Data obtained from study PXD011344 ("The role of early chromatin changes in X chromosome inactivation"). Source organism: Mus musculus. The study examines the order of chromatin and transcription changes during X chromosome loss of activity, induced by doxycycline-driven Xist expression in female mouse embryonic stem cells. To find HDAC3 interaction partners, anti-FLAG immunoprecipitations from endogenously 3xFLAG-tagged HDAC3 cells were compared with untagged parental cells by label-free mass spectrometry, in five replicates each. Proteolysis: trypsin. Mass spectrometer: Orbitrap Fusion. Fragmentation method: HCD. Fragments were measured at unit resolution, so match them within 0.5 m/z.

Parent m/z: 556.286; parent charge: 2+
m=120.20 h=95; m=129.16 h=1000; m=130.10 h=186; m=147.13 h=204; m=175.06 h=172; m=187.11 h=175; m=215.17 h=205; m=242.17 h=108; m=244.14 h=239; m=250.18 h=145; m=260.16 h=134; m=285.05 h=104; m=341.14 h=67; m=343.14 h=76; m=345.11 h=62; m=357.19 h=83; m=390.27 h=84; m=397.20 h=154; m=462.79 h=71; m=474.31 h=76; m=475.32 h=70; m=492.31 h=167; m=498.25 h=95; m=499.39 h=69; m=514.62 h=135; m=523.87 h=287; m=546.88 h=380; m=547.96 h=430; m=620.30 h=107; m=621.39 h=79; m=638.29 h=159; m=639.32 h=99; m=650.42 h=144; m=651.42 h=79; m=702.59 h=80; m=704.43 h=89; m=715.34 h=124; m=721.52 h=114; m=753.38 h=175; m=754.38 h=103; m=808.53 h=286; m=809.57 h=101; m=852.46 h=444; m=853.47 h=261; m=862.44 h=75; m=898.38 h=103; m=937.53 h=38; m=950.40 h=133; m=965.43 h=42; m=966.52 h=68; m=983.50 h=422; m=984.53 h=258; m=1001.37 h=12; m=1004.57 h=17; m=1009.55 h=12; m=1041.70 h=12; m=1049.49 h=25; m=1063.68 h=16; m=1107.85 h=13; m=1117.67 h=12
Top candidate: KMVDQLFCK
Probability correct: 99%
Elemental formula: C49H82N12O13S2; Monoisotopic mass: 1110.5566 Da; Explained intensity: 54%; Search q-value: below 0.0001; Taxon: Mus musculus; Neutral mass: 1110.557 Da; Order not fixed by the main ion series: Q5-L6
Interpreted peaks:
120.20,immonium F
129.16,y(1)-H2O
147.13,y(1)
242.17,b(2)-H2O
250.18,y(2)
260.16,b(2)
341.14,b(3)-H2O
397.20,y(3)
474.31,b(4)
492.31,y(8)²⁺ or y(4)-H2O
546.88,p-H2O²⁺
620.30,y(5)-H2O
638.29,y(5)
715.34,b(6)
753.38,y(6)
754.38,y(6) 13C
852.46,y(7)
853.47,y(7) 13C
862.44,b(7)
937.53,a(8)
966.52,y(8)-NH3
983.50,y(8)
984.53,y(8) 13C